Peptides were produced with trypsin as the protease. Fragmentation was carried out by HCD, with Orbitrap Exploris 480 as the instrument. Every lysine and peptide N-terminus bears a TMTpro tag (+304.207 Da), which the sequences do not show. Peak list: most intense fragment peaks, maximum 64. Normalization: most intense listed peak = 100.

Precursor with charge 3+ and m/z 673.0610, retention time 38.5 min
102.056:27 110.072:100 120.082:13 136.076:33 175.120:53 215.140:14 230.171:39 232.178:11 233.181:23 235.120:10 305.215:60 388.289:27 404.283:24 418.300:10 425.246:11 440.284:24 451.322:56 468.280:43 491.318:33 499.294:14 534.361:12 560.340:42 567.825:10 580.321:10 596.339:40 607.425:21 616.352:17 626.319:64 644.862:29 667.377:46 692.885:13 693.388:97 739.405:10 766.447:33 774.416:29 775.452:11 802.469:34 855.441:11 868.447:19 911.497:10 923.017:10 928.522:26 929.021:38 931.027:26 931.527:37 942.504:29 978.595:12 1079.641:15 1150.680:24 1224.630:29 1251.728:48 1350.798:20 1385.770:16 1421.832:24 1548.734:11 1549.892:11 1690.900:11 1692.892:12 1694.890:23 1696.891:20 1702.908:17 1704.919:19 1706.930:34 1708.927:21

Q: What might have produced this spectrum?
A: YQAVTATLEEKR, firm, 99%

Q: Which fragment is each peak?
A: Imm-E at 102.056, Imm-Y at 136.076, y1 at 175.120, whole tag at 305.215, a1 at 440.284, b1 at 468.280, b2 at 596.339, y2 at 607.425, b3 at 667.377, b4 at 766.447, y11++ at 775.452, y5 at 978.595, y6 at 1079.641, y7 at 1150.680, y8 at 1251.728, y9 at 1350.798, y10 at 1421.832, y11 at 1549.892

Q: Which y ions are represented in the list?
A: y1, y2, y5, y6, y7, y8, y9, y10 and y11.